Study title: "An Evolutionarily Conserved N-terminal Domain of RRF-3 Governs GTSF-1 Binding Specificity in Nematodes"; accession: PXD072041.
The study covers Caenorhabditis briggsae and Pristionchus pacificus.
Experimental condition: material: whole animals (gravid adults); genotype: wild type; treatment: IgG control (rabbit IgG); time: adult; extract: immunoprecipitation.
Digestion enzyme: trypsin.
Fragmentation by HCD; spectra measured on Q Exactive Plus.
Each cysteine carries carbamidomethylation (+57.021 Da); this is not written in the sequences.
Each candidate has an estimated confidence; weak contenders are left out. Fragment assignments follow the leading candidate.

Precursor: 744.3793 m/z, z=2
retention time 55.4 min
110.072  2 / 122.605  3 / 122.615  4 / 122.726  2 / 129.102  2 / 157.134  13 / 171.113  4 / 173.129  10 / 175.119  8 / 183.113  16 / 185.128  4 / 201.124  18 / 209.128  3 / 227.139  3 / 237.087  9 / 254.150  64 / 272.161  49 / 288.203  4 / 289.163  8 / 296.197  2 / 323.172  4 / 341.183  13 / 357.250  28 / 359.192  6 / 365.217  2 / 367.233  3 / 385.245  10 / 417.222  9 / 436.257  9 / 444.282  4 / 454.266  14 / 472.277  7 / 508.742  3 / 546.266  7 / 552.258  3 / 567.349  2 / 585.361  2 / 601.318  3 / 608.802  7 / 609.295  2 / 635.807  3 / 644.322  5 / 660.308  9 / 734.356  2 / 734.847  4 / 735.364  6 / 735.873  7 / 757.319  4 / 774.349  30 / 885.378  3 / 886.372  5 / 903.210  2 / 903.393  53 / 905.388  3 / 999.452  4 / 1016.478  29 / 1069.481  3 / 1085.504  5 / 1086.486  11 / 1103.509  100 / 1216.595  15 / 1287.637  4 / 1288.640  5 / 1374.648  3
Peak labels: 175.119 -> y1 | 289.163 -> y2 | 417.222 -> y3 | 546.266 -> y4 | 660.308 -> y5 | 774.349 -> y6 | 903.393 -> y7 | 1016.478 -> y8 | 508.742 -> y8++ | 1103.509 -> y9 | 552.258 -> y9++ | 1216.595 -> y10 | 608.802 -> y10++ | 1287.637 -> y11 | 644.322 -> y11++ | 201.124 -> b2 | 272.161 -> b3 | 385.245 -> b4 | 472.277 -> b5 | 585.361 -> b6 | 757.319 -> y6-NH3 | 885.378 -> y7-H2O | 886.372 -> y7-NH3 | 999.452 -> y8-NH3 | 1085.504 -> y9-H2O | 1086.486 -> y9-NH3 | 635.807 -> y11-NH3++ | 183.113 -> b2-H2O | 254.150 -> b3-H2O | 367.233 -> b4-H2O | 454.266 -> b5-H2O | 567.349 -> b6-H2O | 173.129 -> a2 | 357.250 -> a4 | 444.282 -> a5 | 157.134 -> AI-CO internal | 185.128 -> AI internal | 359.192 -> SAIS internal | 1288.640 -> y11 13C
Top candidate: LSAISLENNEQNR
Estimated confidence: secure
Chemical formula: C60H102N20O24 | Calculated monoisotopic mass: 1486.7376 Da | Error: +4.3 ppm | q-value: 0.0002 | Protein: Fructose-bisphosphate aldolase (WBGene00276380, A0A2A6CHT8) | Protein's organism: Pristionchus pacificus | Precursor neutral mass: 1486.744 Da